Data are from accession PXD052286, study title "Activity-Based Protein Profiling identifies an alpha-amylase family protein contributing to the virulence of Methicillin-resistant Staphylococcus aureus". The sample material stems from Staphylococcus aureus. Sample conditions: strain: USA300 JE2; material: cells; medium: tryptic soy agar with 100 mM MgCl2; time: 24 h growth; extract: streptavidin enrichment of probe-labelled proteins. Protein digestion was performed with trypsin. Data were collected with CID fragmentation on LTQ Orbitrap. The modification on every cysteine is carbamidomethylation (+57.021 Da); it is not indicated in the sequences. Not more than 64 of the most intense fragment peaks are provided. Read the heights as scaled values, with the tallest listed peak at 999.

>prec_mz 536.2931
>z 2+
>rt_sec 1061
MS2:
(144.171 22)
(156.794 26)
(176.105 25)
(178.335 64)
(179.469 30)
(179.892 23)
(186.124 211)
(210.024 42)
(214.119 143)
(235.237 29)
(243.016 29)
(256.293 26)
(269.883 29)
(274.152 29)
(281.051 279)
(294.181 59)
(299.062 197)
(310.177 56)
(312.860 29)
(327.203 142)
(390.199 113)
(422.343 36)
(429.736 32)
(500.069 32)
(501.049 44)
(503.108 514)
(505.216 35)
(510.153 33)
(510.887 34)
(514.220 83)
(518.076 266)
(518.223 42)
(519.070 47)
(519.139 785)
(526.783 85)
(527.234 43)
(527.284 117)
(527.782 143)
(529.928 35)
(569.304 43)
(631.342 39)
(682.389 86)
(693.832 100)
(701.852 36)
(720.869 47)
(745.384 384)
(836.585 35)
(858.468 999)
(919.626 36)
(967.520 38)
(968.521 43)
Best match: NVINQINEK
P(correct): 50%
Also possible: NVINQLNEK, probability 50%
Measured neutral mass: 1070.572 Da
Assigned peaks for the leading candidate: 858.468: y7+, 745.384: y6+, 186.124: a2+, 214.119: b2+, 527.782: precursor-NH3++, 327.203: b3+, 527.284: precursor-H2O++, 390.199: y3+, 682.389: b6+, 310.177: b3-NH3+, 569.304: b5+, 631.342: y5+, 429.736: y7++